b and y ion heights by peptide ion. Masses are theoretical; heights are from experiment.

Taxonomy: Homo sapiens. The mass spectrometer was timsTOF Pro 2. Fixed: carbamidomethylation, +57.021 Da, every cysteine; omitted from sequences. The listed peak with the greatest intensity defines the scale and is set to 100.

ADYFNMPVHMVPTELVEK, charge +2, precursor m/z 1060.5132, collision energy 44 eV
350.13 100 b3
375.22 72 y3
611.25 59 b5
742.29 36 b6
815.45 19 y7
914.52 59 y8
1075.47 39 b9
1206.51 16 b10
1305.58 17 b11

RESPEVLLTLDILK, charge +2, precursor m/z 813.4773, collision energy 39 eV
260.20 81 y2
373.18 47 b3
373.28 72 y3
488.31 33 y4
599.28 100 b5
698.35 81 b6
702.44 69 y6
811.43 69 b7
815.52 16 y7
924.51 72 b8
928.61 80 y8
1025.56 16 b9
1253.67 17 b11
1366.76 17 b12

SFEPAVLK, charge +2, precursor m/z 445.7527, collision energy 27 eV
235.11 39 b2
260.20 96 y2
359.27 46 y3
364.15 21 b3
430.30 22 y4
527.36 100 y5
656.40 62 y6
803.47 19 y7

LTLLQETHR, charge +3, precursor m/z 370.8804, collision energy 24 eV
312.18 34 y2
335.67 39 y5²⁺
392.21 64 y6²⁺
413.23 19 y3
448.75 50 y7²⁺
542.27 42 y4
670.33 100 y5
783.41 76 y6
896.49 8 y7

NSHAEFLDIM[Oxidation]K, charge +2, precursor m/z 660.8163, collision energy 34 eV
294.15 82 y2
339.14 72 b3
407.23 75 y3
410.18 75 b4
522.26 37 y4
539.22 86 b5
635.34 44 y5
686.29 75 b6
782.41 100 y6
799.37 75 b7
911.45 18 y7
914.40 82 b8
982.49 39 y8
1027.48 19 b9

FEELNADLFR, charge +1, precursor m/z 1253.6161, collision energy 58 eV
435.27 100 y3
550.30 56 y4
735.38 24 y6
819.35 46 b7
848.46 20 y7
977.51 72 y8
1106.55 86 y9

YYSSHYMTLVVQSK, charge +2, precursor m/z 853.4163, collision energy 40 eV
362.20 62 y3
414.17 41 b3
461.27 72 y4
560.34 61 y5
638.26 100 b5
673.42 77 y6
774.47 72 y7
801.32 41 b6
905.51 56 y8
932.36 67 b7
1033.41 16 b8
1068.58 38 y9

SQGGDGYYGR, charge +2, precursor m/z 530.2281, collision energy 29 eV
216.10 75 b2
232.14 86 y2
395.20 48 y3
615.29 23 y5
787.34 55 y7
844.36 100 y8

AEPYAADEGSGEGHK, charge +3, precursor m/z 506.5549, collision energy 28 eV
201.09 26 b2
264.13 66 y5²⁺
284.17 29 y2
307.65 63 y6²⁺
336.16 70 y7²⁺
341.19 26 y3
458.19 49 y9²⁺
470.24 14 y4
493.71 82 y10²⁺
527.26 54 y5
529.23 69 y11²⁺
532.24 31 b5
603.28 24 b6
610.76 30 y12²⁺
614.29 48 y6
659.29 100 y13²⁺
671.31 65 y7
686.28 52 b14²⁺
718.30 24 b7
800.35 12 y8
915.38 29 y9
986.42 25 y10
1057.45 14 y11

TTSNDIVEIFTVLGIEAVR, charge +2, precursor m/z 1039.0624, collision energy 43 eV
474.27 76 y4
519.20 89 b5
587.35 72 y5
632.29 80 b6
644.37 100 y6
757.46 57 y7
860.40 57 b8
1104.64 20 y10

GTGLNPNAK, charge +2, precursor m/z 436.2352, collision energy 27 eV
218.15 16 y2
332.19 14 y3
429.25 100 y4
543.29 32 y5
656.37 25 y6
713.39 65 y7